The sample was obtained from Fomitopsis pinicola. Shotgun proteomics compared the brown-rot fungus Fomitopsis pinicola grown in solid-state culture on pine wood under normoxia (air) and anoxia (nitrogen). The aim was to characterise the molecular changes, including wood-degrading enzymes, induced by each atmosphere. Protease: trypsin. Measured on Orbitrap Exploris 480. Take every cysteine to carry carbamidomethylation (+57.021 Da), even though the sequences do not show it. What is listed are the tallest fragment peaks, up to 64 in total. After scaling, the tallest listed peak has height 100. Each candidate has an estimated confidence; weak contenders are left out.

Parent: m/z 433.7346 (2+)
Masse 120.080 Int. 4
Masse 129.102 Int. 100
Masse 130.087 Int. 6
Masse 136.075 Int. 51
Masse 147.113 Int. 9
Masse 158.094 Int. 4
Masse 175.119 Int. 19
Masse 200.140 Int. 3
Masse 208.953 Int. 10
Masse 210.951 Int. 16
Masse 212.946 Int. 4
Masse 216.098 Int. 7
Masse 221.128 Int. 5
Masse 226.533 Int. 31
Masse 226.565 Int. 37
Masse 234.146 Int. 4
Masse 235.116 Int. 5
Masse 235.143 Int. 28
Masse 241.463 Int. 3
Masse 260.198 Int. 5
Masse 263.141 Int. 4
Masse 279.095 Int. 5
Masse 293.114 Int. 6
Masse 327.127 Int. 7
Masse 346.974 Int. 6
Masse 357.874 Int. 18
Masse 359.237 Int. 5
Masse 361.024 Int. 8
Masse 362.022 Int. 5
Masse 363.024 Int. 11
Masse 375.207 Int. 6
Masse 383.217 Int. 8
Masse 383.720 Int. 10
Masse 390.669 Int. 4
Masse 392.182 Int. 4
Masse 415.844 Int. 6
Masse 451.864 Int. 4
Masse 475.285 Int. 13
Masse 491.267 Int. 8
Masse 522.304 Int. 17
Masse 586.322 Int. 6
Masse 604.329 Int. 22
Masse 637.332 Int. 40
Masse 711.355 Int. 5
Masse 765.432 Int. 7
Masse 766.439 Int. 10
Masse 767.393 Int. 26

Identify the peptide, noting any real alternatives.
VYESQLK
Estimated probability: 0.98

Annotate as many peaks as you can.
  129.102 y1-H2O
  130.087 y1-NH3
  136.075 imm Y
  147.113 y1
  235.143 a2
  260.198 y2
  263.141 b2
  392.182 b3
  475.285 y4
  586.322 y5-H2O
  604.329 y5
  767.393 y6

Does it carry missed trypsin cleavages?
No, none.